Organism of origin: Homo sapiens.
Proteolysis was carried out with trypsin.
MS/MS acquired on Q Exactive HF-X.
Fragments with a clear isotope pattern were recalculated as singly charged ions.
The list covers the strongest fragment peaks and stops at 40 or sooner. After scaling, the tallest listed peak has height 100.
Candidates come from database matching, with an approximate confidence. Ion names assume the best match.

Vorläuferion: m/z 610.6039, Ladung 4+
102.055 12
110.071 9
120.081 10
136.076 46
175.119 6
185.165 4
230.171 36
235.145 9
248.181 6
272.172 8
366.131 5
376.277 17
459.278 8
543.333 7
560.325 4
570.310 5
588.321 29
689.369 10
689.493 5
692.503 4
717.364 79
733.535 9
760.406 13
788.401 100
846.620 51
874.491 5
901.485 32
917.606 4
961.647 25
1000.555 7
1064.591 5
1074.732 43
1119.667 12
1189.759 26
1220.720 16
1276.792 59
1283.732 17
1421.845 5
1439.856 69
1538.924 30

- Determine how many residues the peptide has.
  Number of residues: 16.

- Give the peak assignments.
  376.277 y_1 +K(tmt), 733.535 y_2 +K(tmt), 846.620 y_3 +L, 961.647 y_4 +D, 1074.732 y_5 +I, 1189.759 y_6 +D, 1276.792 y_7 +S, 1439.856 y_8 +Y, 1538.924 y_9 +V, 459.278 b_3 +(tmt)-AGT, 588.321 b_4 +E, 717.364 b_5 +E, 788.401 b_6 +A, 901.485 b_7 +I, 1000.555 b_8 +V, 1421.845 y_8-H2O, 570.310 b_4-H2O, 560.325 a_4, 689.369 a_5, 760.406 a_6, 366.131 internal YSD, 102.055 imm. E, 136.076 imm. Y, 230.171 whole tag

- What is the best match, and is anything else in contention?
  (tmt)-AGTEEAIVYSDIDLK(tmt)K(tmt) (0.99)

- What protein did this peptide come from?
  Omega-amidase NIT2 (NIT2, Q9NQR4), residues 235 to 250.

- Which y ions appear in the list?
  y1, y2, y3, y4, y5, y6, y7, y8 and y9.